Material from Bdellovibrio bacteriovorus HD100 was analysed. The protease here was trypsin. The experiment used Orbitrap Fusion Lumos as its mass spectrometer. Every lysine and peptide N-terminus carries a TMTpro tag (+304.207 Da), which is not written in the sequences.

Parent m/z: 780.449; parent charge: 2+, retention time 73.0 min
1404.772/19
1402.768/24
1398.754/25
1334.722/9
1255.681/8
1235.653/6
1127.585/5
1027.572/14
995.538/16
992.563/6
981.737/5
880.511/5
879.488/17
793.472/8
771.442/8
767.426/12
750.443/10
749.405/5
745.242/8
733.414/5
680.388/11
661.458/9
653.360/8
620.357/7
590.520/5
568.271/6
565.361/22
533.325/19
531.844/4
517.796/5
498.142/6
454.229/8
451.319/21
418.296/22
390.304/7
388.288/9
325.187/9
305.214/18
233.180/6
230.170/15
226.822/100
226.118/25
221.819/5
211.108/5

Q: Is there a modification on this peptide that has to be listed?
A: The answer is no.

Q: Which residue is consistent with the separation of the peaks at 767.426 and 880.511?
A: Taking the difference yields 113.085, in agreement with leucine or isoleucine (L/I), residue mass 113.084.

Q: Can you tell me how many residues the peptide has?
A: Residue count: 8.

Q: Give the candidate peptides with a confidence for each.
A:
#1 IDSFIDNK (confidence 0.99)

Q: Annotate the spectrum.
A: 305.214 [tag ion], 390.304 [a1], 418.296 [b1], 451.319 [y1], 533.325 [b2], 565.361 [y2], 620.357 [b3], 680.388 [y3], 749.405 [b4-H2O], 767.426 [b4], 771.442 [precursor-H2O++], 793.472 [y4], 880.511 [b5], 995.538 [b6], 1027.572 [y6]

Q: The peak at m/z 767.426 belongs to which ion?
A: That's b4 at m/z 767.426, in other words the first 4 residues (IDSF), charge 1+.

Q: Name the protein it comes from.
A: Uncharacterized protein (Bd2363, Q6MKM5), residues 49 to 56.